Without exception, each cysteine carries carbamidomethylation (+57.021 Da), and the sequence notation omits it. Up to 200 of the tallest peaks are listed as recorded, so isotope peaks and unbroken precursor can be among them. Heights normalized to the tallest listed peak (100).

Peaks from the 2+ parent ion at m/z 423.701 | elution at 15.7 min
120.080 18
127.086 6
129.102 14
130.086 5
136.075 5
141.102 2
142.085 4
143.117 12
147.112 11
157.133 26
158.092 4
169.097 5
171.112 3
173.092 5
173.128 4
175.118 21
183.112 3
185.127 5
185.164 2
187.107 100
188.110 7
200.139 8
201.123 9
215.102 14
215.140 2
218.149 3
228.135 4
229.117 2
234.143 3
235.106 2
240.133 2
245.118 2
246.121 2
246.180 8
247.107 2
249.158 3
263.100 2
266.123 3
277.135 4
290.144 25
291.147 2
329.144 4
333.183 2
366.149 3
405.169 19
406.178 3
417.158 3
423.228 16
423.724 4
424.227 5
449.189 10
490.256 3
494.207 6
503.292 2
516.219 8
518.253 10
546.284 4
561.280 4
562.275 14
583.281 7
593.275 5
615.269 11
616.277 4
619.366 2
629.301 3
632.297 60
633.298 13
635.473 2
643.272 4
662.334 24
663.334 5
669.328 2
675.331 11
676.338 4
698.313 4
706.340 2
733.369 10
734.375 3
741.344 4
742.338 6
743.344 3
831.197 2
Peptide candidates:
1) DVNIDDR (high, 98%)
Mods: none
Cleavages seen: 5 of 6
Observed mass: 845.387 Da
Residues whose order the peaks leave open: D1-V2
Peak annotations: 175.12 = y1 | 290.14 = y2 | 405.17 = y3 | 518.25 = y4 | 632.30 = y5 | 215.10 = b2 | 329.14 = b3 | 158.09 = y1-NH3 | 615.27 = y5-NH3 | 187.11 = a2 | 200.14 = internal NI-CO | 201.12 = internal ID-CO | 228.14 = internal NI | 229.12 = internal ID | 188.11 = a2 isotope | 291.15 = y2 isotope | 616.28 = y5-NH3 isotope | 633.30 = y5 isotope

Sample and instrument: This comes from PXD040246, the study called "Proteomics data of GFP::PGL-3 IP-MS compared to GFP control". Sampled organism(s): Caenorhabditis elegans. Experimental condition: material: embryos; treatment: heat stress (26 °C); extract: GFP-Trap immunoprecipitation. The digestion used trypsin. Acquired on Orbitrap Exploris 480 with HCD.